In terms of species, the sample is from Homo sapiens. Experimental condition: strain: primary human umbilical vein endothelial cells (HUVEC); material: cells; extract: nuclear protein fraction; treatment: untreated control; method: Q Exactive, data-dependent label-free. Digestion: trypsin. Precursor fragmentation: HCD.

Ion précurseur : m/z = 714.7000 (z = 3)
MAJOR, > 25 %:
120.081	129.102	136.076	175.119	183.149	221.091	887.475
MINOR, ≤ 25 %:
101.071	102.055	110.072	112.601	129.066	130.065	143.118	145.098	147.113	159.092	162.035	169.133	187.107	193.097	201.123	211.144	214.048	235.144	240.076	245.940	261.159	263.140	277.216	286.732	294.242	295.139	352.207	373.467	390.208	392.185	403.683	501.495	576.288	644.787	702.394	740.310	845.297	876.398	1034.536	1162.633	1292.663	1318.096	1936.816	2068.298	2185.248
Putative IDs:
1. YGGQPLFSEKFPTLWSGAR as its M+1 isotope [high, 90%]
Modified residues: none
Calculated monoisotopic mass: 2140.0742 Da
Backbone bonds with an ion: 7 of 18
Protein match: Heterogeneous nuclear ribonucleoprotein U-like protein 2 (HNRNPUL2, Q1KMD3)
Location: 264-282
Measured neutral mass: 2141.078 Da (M+1 peak)
Order not shown by the fragments: Y1-G2, G3-E9, P12-L14, S16-A18
Peak assignments: 101.071 -> Q immonium, 102.055 -> E immonium, 120.081 -> F immonium, 129.066 -> int GA, 136.076 -> Y immonium, 159.092 -> W immonium, 175.119 -> y1, 183.149 -> int PL-CO, 193.097 -> a2, 211.144 -> int PL, 221.091 -> b2, 261.159 -> int LF, 390.208 -> y4, 576.288 -> y5, 887.475 -> y8, 1034.536 -> y9, 1162.633 -> y10